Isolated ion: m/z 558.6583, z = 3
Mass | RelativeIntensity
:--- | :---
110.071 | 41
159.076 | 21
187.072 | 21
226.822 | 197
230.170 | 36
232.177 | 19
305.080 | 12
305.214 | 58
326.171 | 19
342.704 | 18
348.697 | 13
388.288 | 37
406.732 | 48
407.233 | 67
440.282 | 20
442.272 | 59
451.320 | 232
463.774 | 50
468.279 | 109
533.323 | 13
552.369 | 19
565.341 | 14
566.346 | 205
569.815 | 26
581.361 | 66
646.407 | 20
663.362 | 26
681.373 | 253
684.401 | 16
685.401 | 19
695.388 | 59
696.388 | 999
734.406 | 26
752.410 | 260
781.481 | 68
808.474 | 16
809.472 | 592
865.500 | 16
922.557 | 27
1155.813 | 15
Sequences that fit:
  [TMTpro]-YLDLIAN[Deamidated]DK[TMTpro], very high, 99%
Chemical formula: C64[13C]14H126N12[15N]4O23; Monoisotopic mass: 1672.9533 Da; Precursor error: -0.1 ppm; Bond coverage: 8 of 8; Neutral mass: 1672.953 Da; Order not fixed by the main ion series: none
Peak identities:
b3: 696.388
b4: 809.472
y4: 752.410
y3: 681.373
y1: 451.320
y2: 566.346
b1: 468.279
a4: 781.481
b2: 581.361
tag ion: 305.214
b5: 922.557
y4-H2O: 734.406
y3-H2O: 663.362
int(AN[Deamidated]-CO): 159.076
int(AN[Deamidated]): 187.072
a1: 440.282
y5: 865.500

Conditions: Proteins were subjected to digestion with trypsin. What were the spectra measured on? Orbitrap Fusion Lumos.